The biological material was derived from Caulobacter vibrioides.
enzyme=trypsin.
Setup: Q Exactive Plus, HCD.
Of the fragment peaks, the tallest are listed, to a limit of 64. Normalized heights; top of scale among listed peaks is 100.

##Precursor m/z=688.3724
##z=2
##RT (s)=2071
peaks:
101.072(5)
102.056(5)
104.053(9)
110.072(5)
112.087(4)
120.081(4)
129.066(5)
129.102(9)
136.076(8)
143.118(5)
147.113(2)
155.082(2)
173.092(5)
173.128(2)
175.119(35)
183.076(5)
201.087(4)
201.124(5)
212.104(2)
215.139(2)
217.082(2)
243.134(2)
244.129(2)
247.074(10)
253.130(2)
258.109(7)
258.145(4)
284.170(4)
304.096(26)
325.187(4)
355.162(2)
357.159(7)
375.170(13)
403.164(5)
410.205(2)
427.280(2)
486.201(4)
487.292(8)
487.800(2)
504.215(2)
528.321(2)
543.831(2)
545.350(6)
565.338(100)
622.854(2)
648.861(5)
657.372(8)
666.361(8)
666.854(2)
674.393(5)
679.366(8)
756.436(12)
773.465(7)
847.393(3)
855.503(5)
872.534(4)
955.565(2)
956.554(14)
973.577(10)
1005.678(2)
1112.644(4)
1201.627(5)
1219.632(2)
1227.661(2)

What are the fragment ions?
175.12  y1 +R
545.35  y4 +TLR
674.39  y5 +E
773.47  y6 +V
872.53  y7 +V
973.58  y8 +T
487.29  y8++
565.34  y10++ +GV
622.85  y11++ +D
247.07  b2 +MD
304.10  b3 +G
403.16  b4 +V
504.22  b5 +T
1201.63  b11
427.28  y3-NH3
528.32  y4-NH3
657.37  y5-NH3
756.44  y6-NH3
855.50  y7-NH3
955.57  y8-H2O
956.55  y8-NH3
1112.64  y10-NH3
1227.66  y11-NH3
486.20  b5-H2O
375.17  a4
679.37  parent-H2O++
173.13  int(VT-CO)
201.12  int(VT)
215.14  int(TL)
258.15  int(GVT)
102.06  imm. E
104.05  imm. M
112.09  imm. R-NH3

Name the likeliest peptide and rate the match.
#1 MDGVTVVETLRR (99%)

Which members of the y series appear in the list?
y1, y4, y5, y6, y7, y8, y10 and y11.

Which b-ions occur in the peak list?
b2, b3, b4, b5 and b11.

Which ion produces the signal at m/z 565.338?
Assignment for m/z 565.338: y10++, i.e. the last 10 residues (GVTVVETLRR), charge 2+.